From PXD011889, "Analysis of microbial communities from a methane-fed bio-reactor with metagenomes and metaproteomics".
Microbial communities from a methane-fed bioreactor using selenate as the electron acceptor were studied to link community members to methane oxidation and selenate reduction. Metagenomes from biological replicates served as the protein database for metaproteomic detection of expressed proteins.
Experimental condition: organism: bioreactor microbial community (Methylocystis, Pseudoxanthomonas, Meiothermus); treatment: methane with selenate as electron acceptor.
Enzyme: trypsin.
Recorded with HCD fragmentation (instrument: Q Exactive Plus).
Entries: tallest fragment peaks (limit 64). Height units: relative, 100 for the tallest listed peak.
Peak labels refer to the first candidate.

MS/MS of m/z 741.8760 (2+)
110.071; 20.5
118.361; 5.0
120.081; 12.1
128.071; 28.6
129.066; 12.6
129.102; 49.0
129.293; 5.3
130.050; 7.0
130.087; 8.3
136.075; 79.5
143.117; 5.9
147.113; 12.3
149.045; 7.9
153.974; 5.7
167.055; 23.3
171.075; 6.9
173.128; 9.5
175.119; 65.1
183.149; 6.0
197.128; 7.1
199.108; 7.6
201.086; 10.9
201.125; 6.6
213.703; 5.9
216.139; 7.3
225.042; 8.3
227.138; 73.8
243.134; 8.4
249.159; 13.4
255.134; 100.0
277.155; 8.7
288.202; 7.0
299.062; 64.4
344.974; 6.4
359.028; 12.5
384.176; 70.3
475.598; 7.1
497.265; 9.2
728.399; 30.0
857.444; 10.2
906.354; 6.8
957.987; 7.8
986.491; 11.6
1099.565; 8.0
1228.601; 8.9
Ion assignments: y1 175.119; y2 288.202; y7 728.399; y8 857.444; y9 986.491; y10 1099.565; y11 1228.601; b2 255.134; b3 384.176; b4 497.265; a2 227.138; int. EL 243.134
Match: [Delta:H(2)C(2)]-VEELEEGPSAQLR (strong, 85%)
PTMs: an acetaldehyde adduct on the N-terminus
Error: +0.8 ppm
Backbone bonds with an ion: 7 of 12
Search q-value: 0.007
Source protein: Small ribosomal subunit protein bS6 (rpsF, A0A9W6LQQ6)
Position in protein: 93-105
Order not fixed by the main ion series: V1-E2, G7-Q11